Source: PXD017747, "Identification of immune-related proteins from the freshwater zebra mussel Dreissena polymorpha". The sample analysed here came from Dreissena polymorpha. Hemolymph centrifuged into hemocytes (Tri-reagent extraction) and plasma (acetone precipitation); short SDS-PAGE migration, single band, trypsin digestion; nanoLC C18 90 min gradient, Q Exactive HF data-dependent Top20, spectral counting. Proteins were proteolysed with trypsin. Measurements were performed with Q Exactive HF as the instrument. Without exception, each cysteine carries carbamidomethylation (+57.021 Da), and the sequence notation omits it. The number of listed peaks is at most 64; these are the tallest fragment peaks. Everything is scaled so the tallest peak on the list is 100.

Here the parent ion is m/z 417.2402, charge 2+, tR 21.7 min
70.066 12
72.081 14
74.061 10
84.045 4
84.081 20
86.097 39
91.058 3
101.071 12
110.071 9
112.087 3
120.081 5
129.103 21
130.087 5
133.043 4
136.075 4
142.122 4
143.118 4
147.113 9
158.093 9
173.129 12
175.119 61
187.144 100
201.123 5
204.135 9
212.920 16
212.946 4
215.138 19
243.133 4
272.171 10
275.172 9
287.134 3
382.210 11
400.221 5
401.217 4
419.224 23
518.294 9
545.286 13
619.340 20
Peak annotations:
147.113  y1+ +K
204.135  y2+ +G
275.172  y3+ +A
419.224  y5+ +GS
518.294  y6+ +V
619.340  y7+ +T
215.138  b2+ +TI
129.103  y1-H2O+
130.087  y1-NH3+
401.217  y5-H2O+
74.061  a1+
187.144  a2+
173.129  internal TV-CO
201.123  internal TV
72.081  imm. V
84.081  imm. K-NH3
86.097  imm. L/I
Plausible peptides: {"TITVGSAGK": "99%"}
PTMs: none
Precursor mass error: +0.5 ppm
Backbone bonds with an ion: 6 of 8
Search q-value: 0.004
Protein match: Aminotransferase class I/classII large domain-containing protein (DPMN_152896, A0A9D4FMR8)
Order not fixed by the main ion series: T1-I2, G5-S6